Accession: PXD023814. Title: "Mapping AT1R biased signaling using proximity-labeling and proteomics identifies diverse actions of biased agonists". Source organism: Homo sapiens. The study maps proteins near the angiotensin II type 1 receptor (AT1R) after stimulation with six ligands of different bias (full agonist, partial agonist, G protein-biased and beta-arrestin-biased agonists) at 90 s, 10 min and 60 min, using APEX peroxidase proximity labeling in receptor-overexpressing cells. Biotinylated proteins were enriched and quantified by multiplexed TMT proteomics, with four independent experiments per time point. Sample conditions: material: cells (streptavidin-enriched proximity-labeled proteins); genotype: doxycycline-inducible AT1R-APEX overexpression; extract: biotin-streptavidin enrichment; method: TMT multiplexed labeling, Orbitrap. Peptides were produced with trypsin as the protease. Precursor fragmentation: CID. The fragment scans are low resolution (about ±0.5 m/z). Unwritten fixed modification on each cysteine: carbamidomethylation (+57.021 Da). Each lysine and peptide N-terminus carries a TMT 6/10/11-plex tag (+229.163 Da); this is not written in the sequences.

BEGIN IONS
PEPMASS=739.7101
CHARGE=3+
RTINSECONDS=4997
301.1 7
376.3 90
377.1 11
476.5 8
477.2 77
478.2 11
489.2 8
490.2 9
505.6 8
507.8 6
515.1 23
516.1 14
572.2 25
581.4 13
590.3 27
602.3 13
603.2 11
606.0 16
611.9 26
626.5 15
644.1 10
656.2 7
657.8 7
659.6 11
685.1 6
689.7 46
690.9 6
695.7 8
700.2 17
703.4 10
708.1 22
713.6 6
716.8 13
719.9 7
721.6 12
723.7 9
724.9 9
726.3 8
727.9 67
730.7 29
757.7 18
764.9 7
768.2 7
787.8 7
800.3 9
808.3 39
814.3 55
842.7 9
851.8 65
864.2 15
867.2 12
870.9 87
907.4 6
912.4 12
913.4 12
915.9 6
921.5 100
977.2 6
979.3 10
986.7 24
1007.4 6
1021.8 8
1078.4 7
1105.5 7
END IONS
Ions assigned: [(921.5, "b14++"), (376.3, "y1"), (870.9, "b13++"), (477.2, "y2"), (814.3, "b12++"), (590.3, "y3"), (572.2, "b4"), (757.7, "b11++"), (700.2, "b10++"), (867.2, "y12++"), (912.4, "b14-H2O++"), (377.1, "y1 M+1"), (478.2, "y2 M+1"), (703.4, "y4"), (1105.5, "b8"), (301.1, "b1")]
Peptide candidates:
  APSSDEECFFDLLTK	near certain, 99%
Chemical formula: C93[13C]8H155N19[15N]2O32S; Monoisotopic mass: 2216.1077 Da; Bond coverage: 9 of 14; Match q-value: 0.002; Measured neutral mass: 2216.108 Da; Residues the ladder does not order: P2-S3, D5-C8